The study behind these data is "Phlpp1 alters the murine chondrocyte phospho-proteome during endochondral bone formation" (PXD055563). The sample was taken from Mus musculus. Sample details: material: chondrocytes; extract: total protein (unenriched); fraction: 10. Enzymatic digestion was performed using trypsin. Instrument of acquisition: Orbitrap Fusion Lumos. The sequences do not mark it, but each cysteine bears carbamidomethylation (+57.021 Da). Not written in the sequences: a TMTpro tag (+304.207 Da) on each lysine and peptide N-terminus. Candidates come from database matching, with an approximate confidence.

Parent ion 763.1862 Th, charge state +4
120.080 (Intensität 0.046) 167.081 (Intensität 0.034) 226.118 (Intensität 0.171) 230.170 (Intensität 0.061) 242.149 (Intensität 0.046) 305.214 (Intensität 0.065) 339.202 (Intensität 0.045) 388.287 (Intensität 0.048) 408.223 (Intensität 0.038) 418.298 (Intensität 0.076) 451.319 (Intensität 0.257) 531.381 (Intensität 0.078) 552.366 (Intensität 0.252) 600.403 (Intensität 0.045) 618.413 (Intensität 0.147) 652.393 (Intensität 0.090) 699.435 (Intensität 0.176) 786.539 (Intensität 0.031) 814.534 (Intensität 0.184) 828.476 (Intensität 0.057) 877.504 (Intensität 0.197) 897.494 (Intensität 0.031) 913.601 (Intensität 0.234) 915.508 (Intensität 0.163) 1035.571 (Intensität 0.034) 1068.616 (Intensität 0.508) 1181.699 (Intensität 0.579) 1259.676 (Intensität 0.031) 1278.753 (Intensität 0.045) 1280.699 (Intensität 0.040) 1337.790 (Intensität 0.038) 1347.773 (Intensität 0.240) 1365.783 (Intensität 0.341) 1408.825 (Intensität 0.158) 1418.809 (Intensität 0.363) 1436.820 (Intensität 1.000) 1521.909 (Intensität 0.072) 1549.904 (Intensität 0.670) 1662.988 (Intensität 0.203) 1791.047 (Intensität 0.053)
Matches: {"KESDLPSAILQTSGVSEFTK": "almost certain"}
Modified residues: only the fixed ones; Calculated monoisotopic mass: 3048.7165 Da; Error: -0.3 ppm; Matched intensity: 78%; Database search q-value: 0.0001; Residues whose order the peaks leave open: K1-D4, T12-V15
Ion assignments: 120.080 [F immonium] | 242.149 [internal LQ] | 305.214 [whole tag] | 451.319 [y1] | 552.366 [y2] | 699.435 [y3] | 828.476 [y4] | 897.494 [y5-H2O] | 915.508 [y5] | 1068.616 [b4] | 1181.699 [b5] | 1259.676 [y9] | 1278.753 [b6] | 1337.790 [a7] | 1347.773 [b7-H2O] | 1365.783 [b7] | 1408.825 [a8] | 1418.809 [b8-H2O] | 1436.820 [b8] | 1521.909 [a9] | 1549.904 [b9] | 1662.988 [b10] | 1791.047 [b11]
Further peaks fit a co-eluting peptide: LLSPVVPQISAPQSNK/3 at m/z 762.79, with 531.381 [b2] | 618.413 [b3] | 652.393 [y3] | 814.534 [b5] | 877.504 [y5] | 913.601 [b6] | 1035.571 [y7]